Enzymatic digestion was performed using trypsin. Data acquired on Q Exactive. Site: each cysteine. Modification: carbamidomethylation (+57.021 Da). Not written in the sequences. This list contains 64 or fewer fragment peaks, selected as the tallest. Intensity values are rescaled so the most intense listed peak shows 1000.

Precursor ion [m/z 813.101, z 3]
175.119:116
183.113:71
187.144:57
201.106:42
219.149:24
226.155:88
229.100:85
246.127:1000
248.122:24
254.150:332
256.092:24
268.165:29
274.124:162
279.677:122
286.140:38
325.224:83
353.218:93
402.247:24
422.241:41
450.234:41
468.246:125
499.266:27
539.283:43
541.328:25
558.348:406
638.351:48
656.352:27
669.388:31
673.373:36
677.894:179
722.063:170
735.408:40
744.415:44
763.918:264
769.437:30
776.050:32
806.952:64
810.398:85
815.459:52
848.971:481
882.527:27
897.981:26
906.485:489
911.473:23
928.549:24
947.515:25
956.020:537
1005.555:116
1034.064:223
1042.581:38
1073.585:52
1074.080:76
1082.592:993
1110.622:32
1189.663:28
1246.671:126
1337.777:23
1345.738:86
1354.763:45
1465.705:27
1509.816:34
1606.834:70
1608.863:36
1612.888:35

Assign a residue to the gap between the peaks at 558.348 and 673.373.
Between the peaks lies a gap of 115.025, matching aspartate (D), for which the residue mass is 115.027.

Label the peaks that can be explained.
175.119 y1 | 558.348 y5 | 279.677 y5²⁺ | 673.373 y6 | 677.894 y12²⁺ | 735.408 y13²⁺ | 763.918 y14²⁺ | 848.971 y16²⁺ | 906.485 y17²⁺ | 956.020 y18²⁺ | 1005.555 y19²⁺ | 1034.064 y20²⁺ | 1082.592 y21²⁺ | 722.063 y21³⁺ | 274.124 b2 | 911.473 b9 | 656.352 y6-NH3 | 769.437 y7-NH3 | 1110.622 y10-NH3 | 1509.816 y14-NH3 | 1608.863 y15-NH3 | 1073.585 y21-H2O²⁺ | 1074.080 y21-NH3²⁺ | 246.127 a2 | 254.150 PGV internal | 268.165 LPG internal | 286.140 VDA internal | 353.218 PGVV internal | 468.246 PGVVD internal | 539.283 PGVVDA internal

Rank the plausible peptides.
1. CLPGVVDAVGDQVEVLLDGGIRR - 99%